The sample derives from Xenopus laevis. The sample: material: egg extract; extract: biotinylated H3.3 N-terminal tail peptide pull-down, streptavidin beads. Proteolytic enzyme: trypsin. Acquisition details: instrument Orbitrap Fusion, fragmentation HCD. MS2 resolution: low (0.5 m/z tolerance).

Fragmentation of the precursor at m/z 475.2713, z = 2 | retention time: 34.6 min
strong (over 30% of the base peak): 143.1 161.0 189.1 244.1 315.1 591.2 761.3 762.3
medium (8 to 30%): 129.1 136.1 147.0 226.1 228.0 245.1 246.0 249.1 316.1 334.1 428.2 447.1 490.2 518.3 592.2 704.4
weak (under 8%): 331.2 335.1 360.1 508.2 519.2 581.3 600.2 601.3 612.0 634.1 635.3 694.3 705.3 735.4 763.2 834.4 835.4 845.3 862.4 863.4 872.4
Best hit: STGLYLAPK, 0.99
Mods: none
Elemental formula: C44H72N10O13
Monoisotopic mass: 948.5280 Da
Mass error: +0.0 ppm
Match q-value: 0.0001
Observed mass: 948.528 Da
Stretches of unproven order: none
Matched peaks:
y1-H2O: 129.1
imm Y: 136.1
y1: 147.0
a2: 161.0
b2: 189.1
y2-H2O: 226.1
b3-H2O: 228.0
y2: 244.1
b3: 246.0
y3: 315.1
y4: 428.2
y5: 591.2
y5 iso1: 592.2
b6: 635.3
y6: 704.4
y7: 761.3
y8: 862.4